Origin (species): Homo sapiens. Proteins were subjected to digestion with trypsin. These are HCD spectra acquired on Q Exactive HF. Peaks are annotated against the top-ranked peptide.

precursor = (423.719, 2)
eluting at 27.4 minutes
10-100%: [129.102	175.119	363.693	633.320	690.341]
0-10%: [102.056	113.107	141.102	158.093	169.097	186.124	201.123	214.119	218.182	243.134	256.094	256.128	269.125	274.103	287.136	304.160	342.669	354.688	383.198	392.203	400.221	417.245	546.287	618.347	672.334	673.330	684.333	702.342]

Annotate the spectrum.
175.119 is y1 +R | 304.160 is y2 +E | 417.245 is y3 +I | 546.287 is y4 +E | 633.320 is y5 +S | 690.341 is y6 +G | 214.119 is b2 +[+57.0215]-VG | 158.093 is y1-17 | 287.136 is y2-17 | 400.221 is y3-17 | 672.334 is y6-18 | 129.102 is a1 | 186.124 is a2 | 243.134 is internal-EI | 256.094 is internal-GSE-18 | 274.103 is internal-GSE | 102.056 is E immonium

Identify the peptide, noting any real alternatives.
[+57.0215]-VGSEIER (confidence 0.85); else something else (confidence 0.15)

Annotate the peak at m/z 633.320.
m/z 633.320 is assigned as y5, that is, the last 5 residues (SEIER), charge 1+.